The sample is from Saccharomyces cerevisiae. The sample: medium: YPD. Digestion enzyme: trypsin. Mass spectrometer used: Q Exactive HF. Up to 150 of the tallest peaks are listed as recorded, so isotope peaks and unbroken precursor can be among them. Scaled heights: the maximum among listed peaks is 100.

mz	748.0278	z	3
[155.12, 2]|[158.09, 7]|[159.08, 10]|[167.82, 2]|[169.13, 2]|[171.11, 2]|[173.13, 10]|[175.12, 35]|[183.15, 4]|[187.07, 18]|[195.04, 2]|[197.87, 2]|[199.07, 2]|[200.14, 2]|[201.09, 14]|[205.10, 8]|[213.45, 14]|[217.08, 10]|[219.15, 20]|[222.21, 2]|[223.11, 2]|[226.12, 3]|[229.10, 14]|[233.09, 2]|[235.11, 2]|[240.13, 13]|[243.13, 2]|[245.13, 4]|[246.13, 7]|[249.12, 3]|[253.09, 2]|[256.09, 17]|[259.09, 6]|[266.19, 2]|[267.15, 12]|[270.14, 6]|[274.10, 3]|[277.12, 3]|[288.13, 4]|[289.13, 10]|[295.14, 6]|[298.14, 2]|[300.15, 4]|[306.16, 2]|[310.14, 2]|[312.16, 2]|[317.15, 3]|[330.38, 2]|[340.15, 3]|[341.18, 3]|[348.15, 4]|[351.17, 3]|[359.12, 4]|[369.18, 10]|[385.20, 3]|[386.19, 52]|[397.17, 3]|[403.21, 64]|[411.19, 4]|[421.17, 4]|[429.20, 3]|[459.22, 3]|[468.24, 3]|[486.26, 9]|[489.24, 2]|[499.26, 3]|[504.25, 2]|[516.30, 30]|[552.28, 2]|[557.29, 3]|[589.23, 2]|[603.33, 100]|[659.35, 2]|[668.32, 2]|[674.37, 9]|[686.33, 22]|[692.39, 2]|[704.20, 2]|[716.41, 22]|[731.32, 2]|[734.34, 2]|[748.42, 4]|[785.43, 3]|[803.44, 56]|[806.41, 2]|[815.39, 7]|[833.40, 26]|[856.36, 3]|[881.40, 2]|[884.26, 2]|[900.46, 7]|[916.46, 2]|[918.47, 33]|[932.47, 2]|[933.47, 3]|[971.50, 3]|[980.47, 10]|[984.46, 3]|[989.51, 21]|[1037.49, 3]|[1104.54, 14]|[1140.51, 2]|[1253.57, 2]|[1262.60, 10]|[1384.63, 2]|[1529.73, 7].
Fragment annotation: 175.12 is y1 +R | 306.16 is y2 +M | 403.21 is y3 +P | 516.30 is y4 +L | 603.33 is y5 +S | 716.41 is y6 +I | 803.44 is y7 +S | 918.47 is y8 +D | 989.51 is y9 +A | 1104.54 is y10 +D | 1262.60 is y12 +GT | 486.26 is b4 | 557.29 is b5 +A | 686.33 is b6 +E | 833.40 is b7 +F | 980.47 is b8 +F | 1037.49 is b9 +G | 1253.57 is b11 +TD | 158.09 is y1-17 | 289.13 is y2-17 | 385.20 is y3-18 | 386.19 is y3-17 | 499.26 is y4-17 | 785.43 is y7-18 | 900.46 is y8-18 | 971.50 is y9-18 | 984.46 is y18-17^2 | 240.13 is b2-18 | 369.18 is b3-18 | 468.24 is b4-18 | 270.14 is b5-18^2 | 668.32 is b6-18 | 815.39 is b7-18 | 159.08 is internal GT | 171.11 is internal VA | 187.07 is internal DA | 199.07 is internal TD-18 | 201.09 is internal AE | 205.10 is internal FG | 217.08 is internal TD | 229.10 is internal PM | 249.12 is internal EF-28 | 256.09 is internal GTD-18 | 259.09 is internal EE | 267.15 is internal FF-28 | 274.10 is internal GTD | 277.12 is internal EF | 295.14 is internal FF | 300.15 is internal EVA | 348.15 is internal AEF | 421.17 is internal FGTD | 429.20 is internal EEVA
Likeliest peptide: KEEVAEFFGTDADSISLPMR
Certainty: 99%
Chemical formula: C98H152N24O34S; Precursor error: -0.3 ppm; Explained intensity: 80%; Backbone bonds with an ion: 16 of 19; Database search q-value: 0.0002; Protein match: Single-stranded nucleic acid-binding protein (SBP1, P10080); Protein positions: 199-218; Protein's organism: Saccharomyces cerevisiae; Termini: one end was not made by the enzyme